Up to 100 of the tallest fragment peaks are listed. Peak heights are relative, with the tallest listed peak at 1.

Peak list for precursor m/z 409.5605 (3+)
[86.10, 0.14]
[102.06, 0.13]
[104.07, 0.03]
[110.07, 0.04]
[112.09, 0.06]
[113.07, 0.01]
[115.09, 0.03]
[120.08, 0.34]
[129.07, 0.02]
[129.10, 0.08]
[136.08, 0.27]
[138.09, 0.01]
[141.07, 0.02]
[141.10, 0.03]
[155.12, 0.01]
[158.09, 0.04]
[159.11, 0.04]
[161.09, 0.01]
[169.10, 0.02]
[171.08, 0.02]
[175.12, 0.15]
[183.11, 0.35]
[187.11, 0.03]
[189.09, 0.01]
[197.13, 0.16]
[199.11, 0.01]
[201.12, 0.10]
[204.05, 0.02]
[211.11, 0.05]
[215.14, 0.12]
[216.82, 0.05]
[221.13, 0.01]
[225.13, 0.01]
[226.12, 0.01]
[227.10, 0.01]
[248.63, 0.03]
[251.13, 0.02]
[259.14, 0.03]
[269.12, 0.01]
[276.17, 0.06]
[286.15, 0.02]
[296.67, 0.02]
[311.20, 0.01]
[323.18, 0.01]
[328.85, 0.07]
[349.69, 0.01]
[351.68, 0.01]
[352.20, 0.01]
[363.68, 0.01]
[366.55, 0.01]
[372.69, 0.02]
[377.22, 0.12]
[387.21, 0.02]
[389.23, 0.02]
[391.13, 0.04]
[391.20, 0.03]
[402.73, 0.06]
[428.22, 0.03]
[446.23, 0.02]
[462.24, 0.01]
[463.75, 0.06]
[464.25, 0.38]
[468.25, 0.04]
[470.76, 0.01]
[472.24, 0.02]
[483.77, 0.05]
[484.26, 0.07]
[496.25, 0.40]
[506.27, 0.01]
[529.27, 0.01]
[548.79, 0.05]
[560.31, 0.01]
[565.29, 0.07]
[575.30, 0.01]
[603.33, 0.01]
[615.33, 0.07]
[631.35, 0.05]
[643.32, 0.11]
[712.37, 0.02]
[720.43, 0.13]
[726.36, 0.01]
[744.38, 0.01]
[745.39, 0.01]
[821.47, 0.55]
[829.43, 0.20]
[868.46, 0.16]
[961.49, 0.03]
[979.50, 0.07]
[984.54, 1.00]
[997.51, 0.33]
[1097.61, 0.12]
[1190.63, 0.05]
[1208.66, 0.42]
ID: ELYTKRNFR
Reliability: very high
Not ruled out: none in contention
Modified residues: none
Formula: C55H87N17O15
Theoretical neutral mass: 1225.6568 Da
Precursor error: +2.4 ppm
Matched intensity: 42%
Bonds covered: 6 of 8
From protein: Putative E3 ubiquitin-protein ligase UBR7 (UBR7, Q8N806)
Residues: 90-98
Taxon: Homo sapiens
Neutral mass: 1225.660 Da
Order taken from the database: R6-F8
Ion assignments: 86.10 -> immonium L/I, 102.06 -> a1, 112.09 -> immonium R-NH3, 120.08 -> immonium F, 136.08 -> immonium Y, 158.09 -> y1-NH3, 175.12 -> y1, 215.14 -> a2, 225.13 -> b2-H2O, 296.67 -> y4++, 328.85 -> y7+++, 352.20 -> y5-NH3++, 366.55 -> y8+++, 402.73 -> y6-NH3++, 483.77 -> y7-H2O++, 484.26 -> y7-NH3++, 720.43 -> y5, 821.47 -> y6, 984.54 -> y7

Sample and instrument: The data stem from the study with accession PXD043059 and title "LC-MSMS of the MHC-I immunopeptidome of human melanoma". The sample derives from Homo sapiens. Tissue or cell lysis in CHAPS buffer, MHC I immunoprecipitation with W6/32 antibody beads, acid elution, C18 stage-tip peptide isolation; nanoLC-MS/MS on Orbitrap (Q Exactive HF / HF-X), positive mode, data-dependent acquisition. Recorded for this sample: extract: MHC class I immunoprecipitated peptides. There was no protease digestion in this experiment.